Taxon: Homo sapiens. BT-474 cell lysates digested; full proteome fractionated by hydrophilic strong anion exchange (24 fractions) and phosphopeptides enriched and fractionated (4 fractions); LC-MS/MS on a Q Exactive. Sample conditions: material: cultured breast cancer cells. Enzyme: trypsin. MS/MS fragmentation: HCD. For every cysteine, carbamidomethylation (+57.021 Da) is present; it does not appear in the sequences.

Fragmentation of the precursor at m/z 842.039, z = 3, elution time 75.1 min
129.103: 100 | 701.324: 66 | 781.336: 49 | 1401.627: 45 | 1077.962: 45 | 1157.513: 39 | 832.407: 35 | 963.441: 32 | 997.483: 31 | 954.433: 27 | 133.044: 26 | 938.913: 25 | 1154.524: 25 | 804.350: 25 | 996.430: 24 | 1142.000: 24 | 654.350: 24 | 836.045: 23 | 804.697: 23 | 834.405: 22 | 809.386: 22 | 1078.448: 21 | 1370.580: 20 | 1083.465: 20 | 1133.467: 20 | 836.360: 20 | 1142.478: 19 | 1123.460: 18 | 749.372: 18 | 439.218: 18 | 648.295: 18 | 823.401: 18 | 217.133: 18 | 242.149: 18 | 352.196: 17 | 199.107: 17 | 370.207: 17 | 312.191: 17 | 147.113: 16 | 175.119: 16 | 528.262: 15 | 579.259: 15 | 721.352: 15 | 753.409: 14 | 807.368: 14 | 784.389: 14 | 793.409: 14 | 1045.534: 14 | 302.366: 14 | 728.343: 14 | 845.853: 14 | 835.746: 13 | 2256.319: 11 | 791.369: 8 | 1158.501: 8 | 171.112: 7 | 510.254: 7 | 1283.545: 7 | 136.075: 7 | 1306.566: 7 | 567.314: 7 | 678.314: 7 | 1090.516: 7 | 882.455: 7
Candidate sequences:
  [+42.0106]-AKQYDSVECPFCDEVSKYEK (very high)
Modified residues: acetylation on the N-terminus; From protein: Cyclin-dependent kinase 9 (CDK9, P50750); Residues: 2-21; Organism: Homo sapiens; Precursor neutral mass: 2523.095 Da; Stretches of unproven order: S6-V7, P10-F11, Y18-E19
Assigned peaks: 129.103 -> y1-H2O, 701.324 -> y11^2, 781.336 -> y12^2, 1401.627 -> y11, 1077.962 -> y17^2, 1157.513 -> y9, 963.441 -> b8, 997.483 -> y8, 133.044 -> C(cam) immonium, 938.913 -> y15^2, 804.350 -> y19^3, 996.430 -> y16^2, 1142.000 -> y18^2, 654.350 -> y5, 836.045 -> p-H2O^3, 834.405 -> b7, 1133.467 -> y18-NH3^2, 836.360 -> p-NH3^3, 1123.460 -> b9, 439.218 -> y3, 648.295 -> b5, 242.149 -> b2, 352.196 -> b3-H2O, 370.207 -> b3, 147.113 -> y1, 579.259 -> y9^2, 753.409 -> y6, 845.853 -> y13^2, 136.075 -> Y immonium, 567.314 -> y4, 882.455 -> y7